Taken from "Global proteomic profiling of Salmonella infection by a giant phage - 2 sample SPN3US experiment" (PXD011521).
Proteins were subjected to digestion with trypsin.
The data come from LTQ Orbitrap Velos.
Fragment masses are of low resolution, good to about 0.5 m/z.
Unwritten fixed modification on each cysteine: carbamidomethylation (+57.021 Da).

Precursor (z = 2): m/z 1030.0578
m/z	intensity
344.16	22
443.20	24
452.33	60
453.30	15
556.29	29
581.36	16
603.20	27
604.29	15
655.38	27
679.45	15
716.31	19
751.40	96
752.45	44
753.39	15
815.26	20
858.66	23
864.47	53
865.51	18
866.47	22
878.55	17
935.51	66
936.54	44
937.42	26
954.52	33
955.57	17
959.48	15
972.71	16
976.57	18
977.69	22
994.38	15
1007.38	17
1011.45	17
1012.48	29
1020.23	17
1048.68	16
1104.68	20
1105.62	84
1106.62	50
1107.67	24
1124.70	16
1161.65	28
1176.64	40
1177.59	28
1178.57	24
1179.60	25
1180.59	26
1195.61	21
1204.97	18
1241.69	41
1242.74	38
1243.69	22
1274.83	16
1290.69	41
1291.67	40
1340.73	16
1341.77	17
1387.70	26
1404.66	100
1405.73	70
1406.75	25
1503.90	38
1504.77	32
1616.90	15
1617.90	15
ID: DIDVLVNNAGLALGLEPAHK (99%)
Error: -4.8 ppm; Intensity explained: 65%; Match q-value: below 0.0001; Observed mass: 2058.101 Da; Order taken from the database: I2-D3, G14-L15, P17-K20
Explained peaks:
344.16	22	b3
443.20	24	b4
452.33	60	y4
453.30	15	y4 13C
556.29	29	b5
581.36	16	y5
603.20	27	unknown
604.29	15	unknown
655.38	27	b6
679.45	15	unknown
716.31	19	unknown
751.40	96	y7
752.45	44	y7 13C
753.39	15	unknown
815.26	20	unknown
858.66	23	y17²⁺
864.47	53	y8
865.51	18	unknown
866.47	22	b8-NH3
878.55	17	unknown
935.51	66	y9
936.54	44	y9 13C
937.42	26	unknown
954.52	33	b9
955.57	17	b9 13C
959.48	15	unknown
972.71	16	y19²⁺
976.57	18	unknown
977.69	22	unknown
994.38	15	b10-NH3
1007.38	17	unknown
1011.45	17	b10
1012.48	29	unknown
1020.23	17	unknown
1048.68	16	y10
1104.68	20	unknown
1105.62	84	y11
1106.62	50	y11 13C
1107.67	24	unknown
1124.70	16	b11
1161.65	28	unknown
1176.64	40	y12
1177.59	28	unknown
1178.57	24	unknown
1179.60	25	unknown
1180.59	26	unknown
1195.61	21	b12
1204.97	18	unknown
1241.69	41	unknown
1242.74	38	unknown
1243.69	22	unknown
1274.83	16	unknown
1290.69	41	y13
1291.67	40	y13 13C
1340.73	16	unknown
1341.77	17	unknown
1387.70	26	y14-NH3
1404.66	100	y14
1405.73	70	y14 13C
1406.75	25	unknown
1503.90	38	y15
1504.77	32	y15 13C
1616.90	15	y16
1617.90	15	y16 13C